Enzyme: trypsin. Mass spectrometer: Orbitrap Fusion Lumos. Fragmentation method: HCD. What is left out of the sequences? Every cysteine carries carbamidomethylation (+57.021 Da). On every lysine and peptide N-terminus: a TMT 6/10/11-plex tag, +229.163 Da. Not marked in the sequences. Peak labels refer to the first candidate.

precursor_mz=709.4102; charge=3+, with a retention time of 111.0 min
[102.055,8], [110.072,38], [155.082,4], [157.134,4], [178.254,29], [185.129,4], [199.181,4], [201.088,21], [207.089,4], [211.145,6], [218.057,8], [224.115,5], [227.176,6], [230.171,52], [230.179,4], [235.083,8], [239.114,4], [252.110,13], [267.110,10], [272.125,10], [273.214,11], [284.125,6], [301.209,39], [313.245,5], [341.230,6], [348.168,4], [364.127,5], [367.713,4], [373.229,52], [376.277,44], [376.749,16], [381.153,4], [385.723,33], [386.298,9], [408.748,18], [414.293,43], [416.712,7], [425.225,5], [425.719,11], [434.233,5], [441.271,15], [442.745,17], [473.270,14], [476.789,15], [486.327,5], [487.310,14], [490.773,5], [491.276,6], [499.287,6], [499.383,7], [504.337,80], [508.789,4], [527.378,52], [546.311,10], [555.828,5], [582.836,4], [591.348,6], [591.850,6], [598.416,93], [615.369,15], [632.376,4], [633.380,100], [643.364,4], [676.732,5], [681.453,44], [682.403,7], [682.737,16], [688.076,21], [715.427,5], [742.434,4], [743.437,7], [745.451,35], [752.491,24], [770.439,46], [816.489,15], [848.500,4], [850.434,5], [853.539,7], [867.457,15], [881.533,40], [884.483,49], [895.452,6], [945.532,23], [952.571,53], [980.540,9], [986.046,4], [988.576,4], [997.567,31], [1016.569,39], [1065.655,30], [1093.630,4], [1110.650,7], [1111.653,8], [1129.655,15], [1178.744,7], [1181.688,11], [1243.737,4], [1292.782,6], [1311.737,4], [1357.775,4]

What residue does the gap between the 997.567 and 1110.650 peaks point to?
It works out to 113.083, which fits leucine or isoleucine (L/I) (residue mass 113.084).

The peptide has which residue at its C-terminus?
K, lysine.

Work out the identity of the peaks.
y1 376.277, y2 504.337, y3 633.380, y4 770.439, y4²⁺ 385.723, y5 884.483, y5²⁺ 442.745, y6 997.567, y6²⁺ 499.287, y7 1110.650, y7²⁺ 555.828, y8 1181.688, y8²⁺ 591.348, b1 301.209, b2 414.293, b3 527.378, b4 598.416, b5 745.451, b6 816.489, b7 945.532, b8 1016.569, b9 1129.655, y2-H2O 486.327, y2-NH3 487.310, y3-H2O 615.369, y5-NH3 867.457, y5-NH3²⁺ 434.233, y6-NH3 980.540, y6-NH3²⁺ 490.773, y7-NH3 1093.630, y8-NH3²⁺ 582.836, b5-CH4SO 681.453, b6-CH4SO 752.491, b7-CH4SO 881.533, b8-CH4SO 952.571, b9-CH4SO 1065.655, b9-H2O 1111.653, b10-CH4SO 1178.744, b11-CH4SO 1292.782, a1 273.214, a2 386.298, a3 499.383, a8 988.576, p-CH4SO³⁺ 688.076, internal LA-CO 157.134, internal LA 185.129, internal LL-CO 199.181, internal AE 201.088, internal NH-CO 224.115, internal LL 227.176, internal HE-CO 239.114, internal NH 252.110, internal HE 267.110, internal AEA 272.125, internal NHE 381.153, imm(E) 102.055, imm(H) 110.072, intact tag 230.171, y8²⁺ iso1 591.850

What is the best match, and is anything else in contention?
ALLAM(+15.99)AEALLNHEQK (almost certain, 99%)

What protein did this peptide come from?
Gamma-glutamyl phosphate reductase (proA, B8FUB6), residues 32 to 46.

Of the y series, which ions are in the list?
y1, y2, y3, y4, y5, y6, y7 and y8.

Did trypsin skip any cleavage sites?
No site was missed.

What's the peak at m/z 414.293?
The peak at m/z 414.293 comes from b2, that is, the first 2 residues (AL), charge 1+.